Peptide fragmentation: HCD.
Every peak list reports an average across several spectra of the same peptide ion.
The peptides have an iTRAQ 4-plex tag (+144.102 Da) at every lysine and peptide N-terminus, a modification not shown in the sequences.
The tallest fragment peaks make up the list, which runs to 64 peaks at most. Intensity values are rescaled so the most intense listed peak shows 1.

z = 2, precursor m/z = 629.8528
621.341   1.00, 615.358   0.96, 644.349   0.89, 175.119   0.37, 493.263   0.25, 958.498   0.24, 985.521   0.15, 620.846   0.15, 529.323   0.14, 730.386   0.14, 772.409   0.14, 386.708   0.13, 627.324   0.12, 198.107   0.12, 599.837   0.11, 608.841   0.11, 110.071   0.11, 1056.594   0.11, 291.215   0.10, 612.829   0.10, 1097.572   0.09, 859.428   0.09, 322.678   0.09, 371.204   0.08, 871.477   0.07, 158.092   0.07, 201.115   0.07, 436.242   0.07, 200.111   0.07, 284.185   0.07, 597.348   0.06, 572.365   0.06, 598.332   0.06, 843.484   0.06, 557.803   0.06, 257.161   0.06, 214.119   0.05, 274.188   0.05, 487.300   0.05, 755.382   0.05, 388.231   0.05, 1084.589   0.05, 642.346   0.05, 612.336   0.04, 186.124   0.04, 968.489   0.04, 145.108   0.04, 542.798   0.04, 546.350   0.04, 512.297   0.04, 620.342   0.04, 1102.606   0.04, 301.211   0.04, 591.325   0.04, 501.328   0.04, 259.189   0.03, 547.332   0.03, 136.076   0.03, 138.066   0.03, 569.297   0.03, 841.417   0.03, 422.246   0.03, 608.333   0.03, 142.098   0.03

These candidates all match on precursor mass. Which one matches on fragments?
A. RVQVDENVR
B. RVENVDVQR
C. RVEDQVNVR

(C)
Matched ions (b and y): 12 for A, 8 for B and 20 for C.

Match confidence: 99%
Fragment assignments: 145.108 -> tag ion; 158.092 -> y1-NH3; 175.119 -> y1; 186.124 -> internal VN-CO; 214.119 -> internal VN; 257.161 -> y2-NH3; 274.188 -> y2; 301.211 -> b1; 322.678 -> b4++; 371.204 -> y3-NH3; 386.708 -> b5++; 388.231 -> y3; 436.242 -> b6++; 487.300 -> y4; 493.263 -> b7++; 501.328 -> a3; 512.297 -> b3-NH3; 529.323 -> b3; 542.798 -> b8++; 598.332 -> y5-NH3; 615.358 -> y5; 620.846 -> parent-H2O++; 621.341 -> parent-NH3++; 627.324 -> b4-NH3; 644.349 -> b4; 730.386 -> y6; 755.382 -> b5-NH3; 772.409 -> b5; 841.417 -> y7-H2O; 843.484 -> a6; 859.428 -> y7; 871.477 -> b6; 958.498 -> y8; 968.489 -> b7-NH3; 985.521 -> b7; 1056.594 -> a8; 1084.589 -> b8